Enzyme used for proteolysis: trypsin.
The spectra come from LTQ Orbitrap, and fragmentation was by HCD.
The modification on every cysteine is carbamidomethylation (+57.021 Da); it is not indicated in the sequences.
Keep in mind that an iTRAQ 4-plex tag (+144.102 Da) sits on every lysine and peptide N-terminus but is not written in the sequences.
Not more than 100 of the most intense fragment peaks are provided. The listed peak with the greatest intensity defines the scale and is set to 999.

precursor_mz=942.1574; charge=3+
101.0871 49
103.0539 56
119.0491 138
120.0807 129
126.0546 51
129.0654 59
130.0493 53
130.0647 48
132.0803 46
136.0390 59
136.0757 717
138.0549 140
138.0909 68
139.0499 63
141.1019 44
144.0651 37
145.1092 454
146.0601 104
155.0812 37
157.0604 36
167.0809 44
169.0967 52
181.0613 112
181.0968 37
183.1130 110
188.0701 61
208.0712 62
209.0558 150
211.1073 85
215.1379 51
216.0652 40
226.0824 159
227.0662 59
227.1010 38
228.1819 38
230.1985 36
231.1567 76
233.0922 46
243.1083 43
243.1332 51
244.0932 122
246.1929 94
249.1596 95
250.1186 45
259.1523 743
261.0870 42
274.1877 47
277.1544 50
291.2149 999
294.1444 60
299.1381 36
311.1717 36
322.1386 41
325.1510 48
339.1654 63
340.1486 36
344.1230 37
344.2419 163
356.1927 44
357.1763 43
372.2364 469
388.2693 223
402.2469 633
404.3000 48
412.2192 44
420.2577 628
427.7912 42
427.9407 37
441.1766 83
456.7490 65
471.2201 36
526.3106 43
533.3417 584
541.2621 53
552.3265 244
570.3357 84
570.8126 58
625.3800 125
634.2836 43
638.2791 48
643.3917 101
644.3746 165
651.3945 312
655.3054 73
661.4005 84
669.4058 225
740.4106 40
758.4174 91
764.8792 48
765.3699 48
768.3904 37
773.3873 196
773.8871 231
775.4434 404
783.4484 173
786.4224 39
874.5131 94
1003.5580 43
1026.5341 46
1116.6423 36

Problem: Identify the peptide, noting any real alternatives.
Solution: NIPTVNENLENYYLEVNQLEK
P(correct): 99%

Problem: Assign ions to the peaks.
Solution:
291.2149 y1+
420.2577 y2+
533.3417 y3+
661.4005 y4+
775.4434 y5+
874.5131 y6+
1003.5580 y7+
1116.6423 y8+
259.1523 b1+
372.2364 b2+
570.3357 b4+
669.4058 b5+
783.4484 b6+
1026.5341 b8+
274.1877 y1-NH3+
402.2469 y2-H2O+
643.3917 y4-H2O+
644.3746 y4-NH3+
758.4174 y5-NH3+
552.3265 b4-H2O+
651.3945 b5-H2O+
231.1567 a1+
344.2419 a2+
215.1379 internal LE-CO
226.0824 internal NE-H2O
243.1083 internal NQ
243.1332 internal LE
244.0932 internal NE
249.1596 internal YL-CO
277.1544 internal YL
339.1654 internal ENL-H2O
356.1927 internal NQL
357.1763 internal ENL
412.2192 internal PTVN
441.1766 internal NYY
471.2201 internal NENL
541.2621 internal PTVNE
655.3054 internal PTVNEN
136.0757 Imm-Y
145.1092 cleaved tag

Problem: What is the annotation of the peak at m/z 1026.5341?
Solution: m/z: 1026.5341 | Ion: b8+ | Description: the first 8 residues (NIPTVNEN), charge 1+

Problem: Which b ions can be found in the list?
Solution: b1, b2, b4, b5, b6 and b8.

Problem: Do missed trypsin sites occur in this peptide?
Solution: The peptide contains none.